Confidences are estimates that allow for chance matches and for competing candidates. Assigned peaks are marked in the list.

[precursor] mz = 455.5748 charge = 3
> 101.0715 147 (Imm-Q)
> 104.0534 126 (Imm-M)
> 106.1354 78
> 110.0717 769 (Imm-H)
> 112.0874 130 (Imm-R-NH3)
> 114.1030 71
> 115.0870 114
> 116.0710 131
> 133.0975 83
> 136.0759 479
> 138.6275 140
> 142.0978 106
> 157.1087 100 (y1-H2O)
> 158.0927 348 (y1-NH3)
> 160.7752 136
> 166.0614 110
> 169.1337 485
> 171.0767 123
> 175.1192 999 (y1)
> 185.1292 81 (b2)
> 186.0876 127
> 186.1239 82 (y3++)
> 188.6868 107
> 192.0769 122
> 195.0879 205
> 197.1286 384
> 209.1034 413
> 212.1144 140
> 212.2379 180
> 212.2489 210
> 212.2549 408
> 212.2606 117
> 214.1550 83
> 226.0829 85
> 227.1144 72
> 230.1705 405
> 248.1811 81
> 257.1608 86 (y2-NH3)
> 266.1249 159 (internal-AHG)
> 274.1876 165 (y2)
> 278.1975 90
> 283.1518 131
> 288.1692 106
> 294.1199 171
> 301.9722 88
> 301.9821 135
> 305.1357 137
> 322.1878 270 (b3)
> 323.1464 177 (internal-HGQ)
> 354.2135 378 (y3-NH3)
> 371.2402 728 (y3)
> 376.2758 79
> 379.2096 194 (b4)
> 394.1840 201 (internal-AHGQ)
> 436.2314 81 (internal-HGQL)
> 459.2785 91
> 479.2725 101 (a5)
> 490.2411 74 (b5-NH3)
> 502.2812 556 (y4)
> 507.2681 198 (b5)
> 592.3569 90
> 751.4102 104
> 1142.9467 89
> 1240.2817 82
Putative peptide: IAHGQLQDMPVR (99%)
Modifications: none | Formula: C58H97N19O17S | Cleavages seen: 8 of 11 | Species: Drosophila melanogaster | Precursor neutral mass: 1363.703 Da | Stretches of unproven order: I1-A2, L6-D8

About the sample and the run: Sample: Drosophila melanogaster. Sample details: material: whole embryos; time: 3-5 h after egg laying (post-MZT); extract: iPOND streptavidin pull-down of EdU-labelled nascent chromatin; multiplexed conditions: EdU pulse and thymidine chase replicates. For digestion, trypsin was used. The method of fragmentation was HCD.